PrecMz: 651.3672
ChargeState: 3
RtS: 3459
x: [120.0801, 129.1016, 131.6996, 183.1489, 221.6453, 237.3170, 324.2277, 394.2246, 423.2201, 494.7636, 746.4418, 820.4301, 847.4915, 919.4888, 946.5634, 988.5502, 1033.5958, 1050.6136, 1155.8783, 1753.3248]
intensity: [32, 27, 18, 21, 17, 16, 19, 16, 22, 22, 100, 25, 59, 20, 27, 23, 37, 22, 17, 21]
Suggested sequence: TKFQPFAVSVTPIIFEK [90%]
Mass error: -1.1 ppm | Explained intensity: 70% | Cleavages seen: 6 of 16 | Protein: Zygote defective protein 9 (zyg-9, G5EEM5) | Protein positions: 377-393
Explained peaks:
120.0801 imm. F
129.1016 y1-H2O
324.2277 internal-PII
423.2201 y3
494.7636 b9-H2O++
746.4418 y6
820.4301 b7
847.4915 y7
919.4888 b8
946.5634 y8
1033.5958 y9

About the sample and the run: The sample material stems from Caenorhabditis elegans. Digestion enzyme: trypsin. Data were collected with HCD fragmentation on Orbitrap Exploris 480.